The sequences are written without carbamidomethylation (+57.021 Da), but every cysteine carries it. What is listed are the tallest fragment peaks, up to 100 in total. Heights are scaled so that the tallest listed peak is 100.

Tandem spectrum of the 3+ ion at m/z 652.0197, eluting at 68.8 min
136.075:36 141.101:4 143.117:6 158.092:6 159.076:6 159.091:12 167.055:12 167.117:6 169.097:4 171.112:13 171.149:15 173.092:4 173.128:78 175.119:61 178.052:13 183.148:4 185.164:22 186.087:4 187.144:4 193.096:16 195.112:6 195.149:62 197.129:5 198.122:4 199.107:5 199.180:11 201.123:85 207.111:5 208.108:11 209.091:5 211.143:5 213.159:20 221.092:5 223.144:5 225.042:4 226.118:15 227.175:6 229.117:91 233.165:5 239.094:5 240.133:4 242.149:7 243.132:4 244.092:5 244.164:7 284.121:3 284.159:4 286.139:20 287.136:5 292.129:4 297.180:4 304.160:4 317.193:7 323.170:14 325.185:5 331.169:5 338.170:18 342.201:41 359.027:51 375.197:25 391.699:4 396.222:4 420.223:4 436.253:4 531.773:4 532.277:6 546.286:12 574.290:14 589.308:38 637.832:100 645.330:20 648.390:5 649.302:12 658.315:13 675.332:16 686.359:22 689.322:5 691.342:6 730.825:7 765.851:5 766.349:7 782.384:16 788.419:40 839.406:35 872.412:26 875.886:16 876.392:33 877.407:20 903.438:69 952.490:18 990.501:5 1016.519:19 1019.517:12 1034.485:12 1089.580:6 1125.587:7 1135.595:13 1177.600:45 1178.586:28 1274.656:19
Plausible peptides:
1) DLLLQPPPQLGHAGAEAAR | 0.99
Monoisotopic mass: 1953.0432 Da | Precursor error: -3.0 ppm | Intensity explained: 39% | From protein: Interferon regulatory factor 2-binding protein 2 (Irf2bp2, E9Q1P8) | Observed mass: 1953.037 Da
Peak identities: y13++ 637.832; b2 229.117; a2 201.123; y1 175.119; y12 1177.600; b3 342.201; y12++ 589.308; y9 839.406; y14++ 686.359; y7 645.330; y13 1274.656; y10 952.490; y8 782.384; y6 574.290; y7++ 323.170; y3 317.193; y1-NH3 158.092; QPPP internal 420.223; y11-H2O++ 531.773; y8++ 391.699; LQPP internal 436.253; PQLG internal 396.222

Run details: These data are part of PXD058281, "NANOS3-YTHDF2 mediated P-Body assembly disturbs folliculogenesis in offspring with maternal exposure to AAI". Taxon: Mus musculus. Digest: trypsin. Instrument: Q Exactive HF (fragmentation by HCD).